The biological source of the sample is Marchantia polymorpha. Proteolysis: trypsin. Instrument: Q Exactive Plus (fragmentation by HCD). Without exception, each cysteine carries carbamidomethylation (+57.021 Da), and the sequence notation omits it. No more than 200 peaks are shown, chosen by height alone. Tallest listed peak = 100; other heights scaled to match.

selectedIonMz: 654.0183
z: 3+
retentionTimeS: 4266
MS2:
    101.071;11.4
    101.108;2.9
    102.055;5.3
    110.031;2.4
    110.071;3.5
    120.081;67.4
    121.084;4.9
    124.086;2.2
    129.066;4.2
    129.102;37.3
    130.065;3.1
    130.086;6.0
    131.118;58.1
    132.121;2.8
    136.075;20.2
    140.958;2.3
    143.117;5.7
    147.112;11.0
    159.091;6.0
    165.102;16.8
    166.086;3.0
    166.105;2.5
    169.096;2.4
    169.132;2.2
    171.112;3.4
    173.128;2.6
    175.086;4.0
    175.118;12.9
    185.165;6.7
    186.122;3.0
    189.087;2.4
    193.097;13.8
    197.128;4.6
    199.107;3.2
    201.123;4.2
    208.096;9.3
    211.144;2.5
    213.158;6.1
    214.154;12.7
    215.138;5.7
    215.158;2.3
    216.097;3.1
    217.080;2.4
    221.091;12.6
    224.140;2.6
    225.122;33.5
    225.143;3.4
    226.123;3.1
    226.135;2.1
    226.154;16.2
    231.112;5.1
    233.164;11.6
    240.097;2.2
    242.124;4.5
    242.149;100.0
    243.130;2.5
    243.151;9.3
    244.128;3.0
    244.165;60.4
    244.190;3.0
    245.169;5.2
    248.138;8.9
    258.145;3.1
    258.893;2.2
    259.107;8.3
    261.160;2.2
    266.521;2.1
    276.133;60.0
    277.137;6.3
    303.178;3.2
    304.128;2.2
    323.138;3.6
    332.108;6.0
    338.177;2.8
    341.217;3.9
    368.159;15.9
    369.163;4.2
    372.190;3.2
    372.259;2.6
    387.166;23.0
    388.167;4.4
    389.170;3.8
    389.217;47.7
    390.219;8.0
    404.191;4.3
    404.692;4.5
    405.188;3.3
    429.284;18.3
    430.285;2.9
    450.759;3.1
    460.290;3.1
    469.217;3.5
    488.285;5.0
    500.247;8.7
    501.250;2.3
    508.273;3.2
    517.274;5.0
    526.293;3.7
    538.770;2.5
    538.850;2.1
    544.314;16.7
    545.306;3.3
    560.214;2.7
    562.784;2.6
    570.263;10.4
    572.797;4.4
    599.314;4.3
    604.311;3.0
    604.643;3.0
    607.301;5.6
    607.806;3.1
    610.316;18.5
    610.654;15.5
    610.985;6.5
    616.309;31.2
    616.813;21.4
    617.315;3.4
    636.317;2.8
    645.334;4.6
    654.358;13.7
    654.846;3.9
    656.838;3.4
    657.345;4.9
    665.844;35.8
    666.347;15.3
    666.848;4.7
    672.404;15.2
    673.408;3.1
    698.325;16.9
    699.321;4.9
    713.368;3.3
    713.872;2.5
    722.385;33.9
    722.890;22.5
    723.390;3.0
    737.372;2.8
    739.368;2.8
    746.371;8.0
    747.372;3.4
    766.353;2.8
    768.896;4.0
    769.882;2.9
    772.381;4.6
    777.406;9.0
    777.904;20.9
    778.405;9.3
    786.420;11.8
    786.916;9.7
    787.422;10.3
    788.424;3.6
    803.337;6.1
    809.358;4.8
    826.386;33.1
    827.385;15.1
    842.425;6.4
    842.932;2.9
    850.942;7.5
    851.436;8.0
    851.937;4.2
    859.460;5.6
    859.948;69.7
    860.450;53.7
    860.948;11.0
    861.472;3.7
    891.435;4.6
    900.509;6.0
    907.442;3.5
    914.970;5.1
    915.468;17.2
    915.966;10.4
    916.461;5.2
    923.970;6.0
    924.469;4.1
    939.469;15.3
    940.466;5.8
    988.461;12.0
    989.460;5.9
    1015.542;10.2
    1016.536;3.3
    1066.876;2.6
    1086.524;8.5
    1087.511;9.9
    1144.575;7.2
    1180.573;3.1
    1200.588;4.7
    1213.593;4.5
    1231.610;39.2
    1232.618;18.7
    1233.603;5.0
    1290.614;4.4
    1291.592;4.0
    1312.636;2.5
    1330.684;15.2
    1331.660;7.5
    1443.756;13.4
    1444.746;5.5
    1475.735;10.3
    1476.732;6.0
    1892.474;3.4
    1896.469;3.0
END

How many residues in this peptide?
Residues: 17.

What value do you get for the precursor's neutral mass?
Taking the proton mass 1.00728 off the m/z and then multiplying by 3 gives 1959.033 Da.

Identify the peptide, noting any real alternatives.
{"IQFQLVSEDLDKN[+0.9840]GKPK": 0.99}

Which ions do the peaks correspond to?
147.112 (y1), 244.165 (y2), 372.259 (y3), 429.284 (y4), 544.314 (y5), 672.404 (y6), 900.509 (y8), 450.759 (y8(2+)), 1015.542 (y9), 508.273 (y9(2+)), 1144.575 (y10), 572.797 (y10(2+)), 1231.610 (y11), 616.309 (y11(2+)), 1330.684 (y12), 665.844 (y12(2+)), 1443.756 (y13), 722.385 (y13(2+)), 786.420 (y14(2+)), 859.948 (y15(2+)), 923.970 (y16(2+)), 242.149 (b2), 389.217 (b3), 517.274 (b4), 129.102 (y1-H2O), 130.086 (y1-NH3), 226.154 (y2-H2O), 1213.593 (y11-H2O), 607.301 (y11-H2O(2+)), 656.838 (y12-H2O(2+)), 713.368 (y13-H2O(2+)), 777.406 (y14-H2O(2+)), 777.904 (y14-NH3(2+)), 850.942 (y15-H2O(2+)), 914.970 (y16-H2O(2+)), 915.468 (y16-NH3(2+)), 224.140 (b2-H2O), 225.122 (b2-NH3), 372.190 (b3-NH3), 500.247 (b4-NH3), 214.154 (a2), 185.165 (internal LV-CO), 186.122 (internal GK), 189.087 (internal SE-CO), 213.158 (internal LV), 217.080 (internal SE), 244.128 (internal DK), 248.138 (internal QF-CO), 276.133 (internal QF), 332.108 (internal SED), 341.217 (internal QLV), 404.191 (internal QFQ), 488.285 (internal FQLV), 101.071 (immonium Q), 101.108 (immonium K), 102.055 (immonium E), 120.081 (immonium F), 121.084 (immonium F isotope), 215.158 (a2 isotope), 243.151 (b2 isotope), 245.169 (y2 isotope), 277.137 (internal QF isotope), 390.219 (b3 isotope), 430.285 (y4 isotope), 501.250 (b4-NH3 isotope), 607.806 (y11-H2O(2+) isotope), 616.813 (y11(2+) isotope), 617.315 (y11(2+) 2nd isotope), 657.345 (y12-H2O(2+) isotope), 666.347 (y12(2+) isotope), 666.848 (y12(2+) 2nd isotope), 673.408 (y6 isotope), 713.872 (y13-H2O(2+) isotope), 722.890 (y13(2+) isotope), 723.390 (y13(2+) 2nd isotope), 778.405 (y14-NH3(2+) isotope), 786.916 (y14(2+) isotope), 787.422 (y14(2+) 2nd isotope), 860.450 (y15(2+) isotope), 860.948 (y15(2+) 2nd isotope), 915.966 (y16-NH3(2+) isotope), 916.461 (y16-NH3(2+) 2nd isotope), 924.469 (y16(2+) isotope), 1232.618 (y11 isotope)

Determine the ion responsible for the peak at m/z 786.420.
That peak, m/z 786.420, is y14(2+): the last 14 residues (QLVSEDLDKNGKPK), charge 2+.

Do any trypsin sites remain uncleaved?
Yes: after K12 (1 in all).

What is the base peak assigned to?
m/z 242.149 is labelled b2, which refers to the first 2 residues (IQ), charge 1+.